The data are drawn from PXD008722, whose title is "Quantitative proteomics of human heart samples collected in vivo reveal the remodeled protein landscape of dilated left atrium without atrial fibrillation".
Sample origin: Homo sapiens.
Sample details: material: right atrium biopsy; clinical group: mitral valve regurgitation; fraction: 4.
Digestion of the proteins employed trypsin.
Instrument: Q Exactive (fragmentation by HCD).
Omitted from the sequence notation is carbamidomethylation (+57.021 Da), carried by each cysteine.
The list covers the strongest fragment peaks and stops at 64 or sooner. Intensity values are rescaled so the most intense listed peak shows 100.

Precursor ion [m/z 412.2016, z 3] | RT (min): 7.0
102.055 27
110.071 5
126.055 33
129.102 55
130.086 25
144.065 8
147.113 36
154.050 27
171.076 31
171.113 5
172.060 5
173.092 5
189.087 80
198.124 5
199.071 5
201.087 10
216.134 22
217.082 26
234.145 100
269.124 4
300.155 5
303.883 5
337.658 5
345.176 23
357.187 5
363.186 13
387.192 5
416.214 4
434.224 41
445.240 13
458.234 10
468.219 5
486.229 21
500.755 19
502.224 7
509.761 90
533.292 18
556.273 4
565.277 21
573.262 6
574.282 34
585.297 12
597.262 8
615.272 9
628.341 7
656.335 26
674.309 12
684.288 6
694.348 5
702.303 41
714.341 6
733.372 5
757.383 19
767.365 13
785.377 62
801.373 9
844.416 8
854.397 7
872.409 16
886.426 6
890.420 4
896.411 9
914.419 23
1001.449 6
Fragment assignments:
102.055 imm. E
129.102 y1-H2O
130.086 y1-NH3
147.113 y1
171.113 internal-VA
173.092 y3-H2O^2
189.087 a2
199.071 b2-H2O
201.087 internal-AE
216.134 y2-H2O
217.082 b2
234.145 y2
300.155 internal-AEV
345.176 y3-H2O
357.187 internal-ERA
363.186 y3
416.214 y4-H2O
434.224 y4
445.240 y8^2
486.229 internal-EERA
500.755 y9-H2O^2
502.224 b4
509.761 y9^2
533.292 y5
565.277 y10-H2O^2
573.262 b5
574.282 y10^2
674.309 a6
684.288 b6-H2O
702.303 b6
733.372 y7
801.373 b7
844.416 a8
854.397 b8-H2O
872.409 b8
1001.449 b9
Top hit: SEERAEVAESK, 99%
Calculated mass: 1233.5837 Da
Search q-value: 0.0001
Protein: Tropomyosin beta chain (TPM2, P07951)
Protein's organism: Homo sapiens
Residues whose order the peaks leave open: none